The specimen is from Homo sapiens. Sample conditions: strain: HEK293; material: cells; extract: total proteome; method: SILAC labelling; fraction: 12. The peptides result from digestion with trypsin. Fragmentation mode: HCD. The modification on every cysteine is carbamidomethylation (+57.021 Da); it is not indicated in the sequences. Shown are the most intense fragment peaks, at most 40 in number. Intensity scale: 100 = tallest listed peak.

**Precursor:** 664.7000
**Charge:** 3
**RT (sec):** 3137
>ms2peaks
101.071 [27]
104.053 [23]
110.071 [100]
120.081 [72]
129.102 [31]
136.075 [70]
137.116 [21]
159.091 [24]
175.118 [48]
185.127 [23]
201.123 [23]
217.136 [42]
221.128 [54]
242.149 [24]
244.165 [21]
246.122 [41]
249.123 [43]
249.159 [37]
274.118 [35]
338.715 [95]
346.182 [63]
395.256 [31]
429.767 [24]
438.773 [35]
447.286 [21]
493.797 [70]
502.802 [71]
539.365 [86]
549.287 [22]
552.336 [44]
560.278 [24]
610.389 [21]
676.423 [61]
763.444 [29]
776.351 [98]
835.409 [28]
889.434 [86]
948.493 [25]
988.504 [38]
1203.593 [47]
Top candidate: RVGLIHISQVISEVDGNR (prob. 0.99)
Precursor error: -6.5 ppm
Bonds covered: 10 of 17
Protein: Cell division control protein 6 homolog (CDC6, Q99741)
Protein positions: 428-445
Peak labels:
101.071,immonium Q
110.071,immonium H
120.081,b2-NH3²⁺
175.118,y1
201.123,int IS
338.715,b6²⁺
346.182,y3
395.256,b7²⁺
429.767,b8-H2O²⁺
438.773,b8²⁺
493.797,b9-H2O²⁺
502.802,b9²⁺
539.365,b5
552.336,b10²⁺
560.278,y5
676.423,b6
776.351,y7
889.434,y8
988.504,y9
1203.593,y11